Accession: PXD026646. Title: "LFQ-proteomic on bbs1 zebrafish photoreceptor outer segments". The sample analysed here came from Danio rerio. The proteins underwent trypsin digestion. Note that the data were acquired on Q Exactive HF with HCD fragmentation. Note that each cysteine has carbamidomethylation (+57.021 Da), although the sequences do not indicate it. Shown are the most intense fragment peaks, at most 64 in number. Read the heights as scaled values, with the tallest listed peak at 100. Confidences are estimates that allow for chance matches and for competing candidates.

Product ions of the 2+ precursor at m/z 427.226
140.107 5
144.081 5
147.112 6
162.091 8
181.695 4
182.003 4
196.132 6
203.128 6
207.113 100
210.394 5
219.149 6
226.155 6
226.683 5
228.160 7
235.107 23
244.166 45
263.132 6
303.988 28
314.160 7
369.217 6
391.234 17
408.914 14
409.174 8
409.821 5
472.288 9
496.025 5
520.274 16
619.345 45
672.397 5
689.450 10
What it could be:
1. SFVEFPK: 98%
Bonds covered: 5 of 6
From protein: ATP synthase peripheral stalk subunit F6, mitochondrial (si:ch211-140m22.7, A0A8M3B5K9)
Residues: 90-96
Taxon: Danio rerio
Measured neutral mass: 852.437 Da
Residues whose order the peaks leave open: S1-F2
Ions assigned:
147.112 → y1
207.113 → a2
226.155 → y2-H2O
235.107 → b2
244.166 → y2
391.234 → y3
520.274 → y4
619.345 → y5